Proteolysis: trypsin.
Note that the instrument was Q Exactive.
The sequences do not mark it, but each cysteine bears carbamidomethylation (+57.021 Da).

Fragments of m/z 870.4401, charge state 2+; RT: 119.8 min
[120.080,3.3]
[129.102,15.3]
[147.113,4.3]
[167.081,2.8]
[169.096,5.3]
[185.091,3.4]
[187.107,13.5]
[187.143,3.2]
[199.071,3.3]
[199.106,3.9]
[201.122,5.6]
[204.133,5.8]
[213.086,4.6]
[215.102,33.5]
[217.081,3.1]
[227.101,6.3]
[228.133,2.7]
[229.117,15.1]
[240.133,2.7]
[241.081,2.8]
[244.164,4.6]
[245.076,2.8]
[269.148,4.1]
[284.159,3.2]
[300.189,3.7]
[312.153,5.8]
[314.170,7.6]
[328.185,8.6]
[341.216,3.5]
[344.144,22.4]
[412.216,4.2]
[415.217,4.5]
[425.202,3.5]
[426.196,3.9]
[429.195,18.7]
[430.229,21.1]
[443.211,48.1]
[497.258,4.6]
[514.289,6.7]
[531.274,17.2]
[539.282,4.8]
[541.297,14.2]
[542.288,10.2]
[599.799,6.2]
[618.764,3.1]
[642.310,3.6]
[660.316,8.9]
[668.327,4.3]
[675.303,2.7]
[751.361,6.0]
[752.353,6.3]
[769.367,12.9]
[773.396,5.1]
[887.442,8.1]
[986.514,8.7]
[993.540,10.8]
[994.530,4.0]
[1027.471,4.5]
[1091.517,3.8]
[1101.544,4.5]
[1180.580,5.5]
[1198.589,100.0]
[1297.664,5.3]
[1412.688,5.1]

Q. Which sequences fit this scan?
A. VDIDVPDVNLETPEGK
Probability: 99%
Close rivals: none close

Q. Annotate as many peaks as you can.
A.
| m/z | ion |
|---|---|
| 1198.589 | y11 |
| 443.211 | b4 |
| 215.102 | b2 |
| 344.144 | internal-DID |
| 430.229 | y4 |
| 531.274 | y5 |
| 129.102 | y1-H2O |
| 229.117 | internal-DI |
| 187.107 | a2 |
| 660.316 | y6 |
| 986.514 | y9 |
| 328.185 | b3 |
| 887.442 | y8 |
| 227.101 | internal-PE |
| 599.799 | y11 2+ |
| 312.153 | internal-DVP |
| 204.133 | y2 |
| 201.122 | internal-DI-CO |
| 1180.580 | y11-H2O |
| 1297.664 | y12 |
| 773.396 | y7 |
| 1412.688 | y13 |
| 539.282 | internal-PDVNL |
| 213.086 | internal-PD |
| 1101.544 | y10 |
| 415.217 | a4 |
| 668.327 | internal-PDVNLE |
| 147.113 | y1 |
| 412.216 | y4-H2O |
| 199.106 | internal-TP |
| 426.196 | internal-PDVN |
| 300.189 | a3 |
| 642.310 | y6-H2O |
| 425.202 | b4-H2O |
| 185.091 | internal-PD-CO |
| 228.133 | internal-NL |

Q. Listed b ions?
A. b2, b3 and b4.

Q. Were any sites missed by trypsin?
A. No.